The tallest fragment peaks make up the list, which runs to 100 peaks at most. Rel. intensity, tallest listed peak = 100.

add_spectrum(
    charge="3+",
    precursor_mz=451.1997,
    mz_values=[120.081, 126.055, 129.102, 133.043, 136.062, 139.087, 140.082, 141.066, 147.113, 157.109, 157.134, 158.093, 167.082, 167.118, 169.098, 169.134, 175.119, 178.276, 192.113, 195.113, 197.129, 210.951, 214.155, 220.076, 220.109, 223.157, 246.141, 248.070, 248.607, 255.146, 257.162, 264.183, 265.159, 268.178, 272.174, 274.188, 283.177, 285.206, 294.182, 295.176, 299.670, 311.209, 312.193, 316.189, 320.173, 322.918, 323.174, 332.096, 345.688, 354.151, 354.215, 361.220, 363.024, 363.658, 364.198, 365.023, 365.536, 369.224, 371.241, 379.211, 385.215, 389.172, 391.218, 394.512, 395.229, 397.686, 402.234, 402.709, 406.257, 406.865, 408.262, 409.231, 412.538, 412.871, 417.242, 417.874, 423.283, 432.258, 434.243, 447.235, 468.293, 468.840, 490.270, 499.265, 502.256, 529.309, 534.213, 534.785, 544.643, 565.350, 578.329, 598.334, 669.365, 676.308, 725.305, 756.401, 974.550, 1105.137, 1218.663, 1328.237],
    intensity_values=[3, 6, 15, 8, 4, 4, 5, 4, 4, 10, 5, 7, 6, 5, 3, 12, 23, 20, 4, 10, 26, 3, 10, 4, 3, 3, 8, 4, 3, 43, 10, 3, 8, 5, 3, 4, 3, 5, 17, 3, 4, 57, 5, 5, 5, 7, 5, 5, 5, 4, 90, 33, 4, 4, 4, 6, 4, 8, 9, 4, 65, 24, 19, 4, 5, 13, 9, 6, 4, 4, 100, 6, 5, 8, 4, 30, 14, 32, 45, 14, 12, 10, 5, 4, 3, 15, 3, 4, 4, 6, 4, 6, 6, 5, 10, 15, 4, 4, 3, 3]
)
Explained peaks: 175.119 y1 +R, 274.188 y2 +V, 361.220 y3 +S, 432.258 y4 +A, 529.309 y5 +P, 265.159 y5++, 248.070 b2 +C[Carbamidomethyl]S, 157.109 y1-H2O, 158.093 y1-NH3, 257.162 y2-NH3, 598.334 y6-H3PO4, 299.670 y6-H3PO4++, 669.365 y7-H3PO4, 756.401 y8-H3PO4, 447.235 y9-H3PO4++, 725.305 b7-H3PO4, 133.043 a1, 220.076 a2
Likeliest peptide: C[Carbamidomethyl]SLHSAS[Phospho]PASVR (prob. 95%)
Calculated monoisotopic mass: 1350.5752 Da
Explained intensity: 19%
Order taken from the database: C1-S2, L3-S7

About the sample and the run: Species listed for the study: Saccharomyces cerevisiae and Homo sapiens. The sample: extract: phosphopeptides (Fe(III)-IMAC enrichment). Instrument: Orbitrap Fusion Lumos.